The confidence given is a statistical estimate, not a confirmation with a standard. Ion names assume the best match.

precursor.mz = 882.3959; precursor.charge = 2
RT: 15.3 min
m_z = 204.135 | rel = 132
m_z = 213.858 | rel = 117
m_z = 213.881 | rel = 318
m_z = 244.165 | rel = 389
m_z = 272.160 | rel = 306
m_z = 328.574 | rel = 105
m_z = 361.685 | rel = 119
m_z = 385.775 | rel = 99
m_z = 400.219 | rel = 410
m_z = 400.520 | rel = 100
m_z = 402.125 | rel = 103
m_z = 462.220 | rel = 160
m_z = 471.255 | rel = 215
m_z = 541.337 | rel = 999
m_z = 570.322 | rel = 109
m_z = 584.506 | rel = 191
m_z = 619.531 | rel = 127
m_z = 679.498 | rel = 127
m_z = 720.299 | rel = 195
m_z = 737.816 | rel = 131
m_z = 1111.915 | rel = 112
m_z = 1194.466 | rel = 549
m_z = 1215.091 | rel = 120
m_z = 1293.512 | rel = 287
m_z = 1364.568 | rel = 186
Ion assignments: 204.135 (y2), 462.220 (y4), 720.299 (y6), 1194.466 (y10), 1293.512 (y11), 1364.568 (y12), 272.160 (b2), 400.219 (b3), 471.255 (b4), 570.322 (b5), 737.816 (y13-H2O++), 244.165 (a2)
Call: K[+72.0211]AQAVSEEEEEEEGK
Estimated confidence: 90%
Modifications: lactylation on K1 | Mass error: +1.6 ppm | Intensity explained: 54% | Bonds covered: 7 of 14 | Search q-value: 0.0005 | From protein: ATP-dependent RNA helicase DDX24 (DDX24, Q9GZR7) | Organism: Homo sapiens | Neutral mass: 1762.777 Da | Stretches of unproven order: K1-A2, S6-E9, G14-K15

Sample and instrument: This sample is of Homo sapiens origin. The study asks whether the sirtuins SIRT1 and SIRT3 remove lysine lactylation (Kla) and which proteins they target. Proteins from wild-type, SIRT1 knockout and SIRT3 knockout HepG2 cells were digested, and lactylated or acetylated peptides were enriched with pan-specific antibodies and quantified. Sample conditions: strain: HepG2; material: cells; health: hepatoblastoma; genotype: wild type; extract: lysine lactylation peptide enrichment (pan anti-Kla). Protease for the digest: trypsin. Spectra were acquired by HCD fragmentation; the instrument was Q Exactive HF.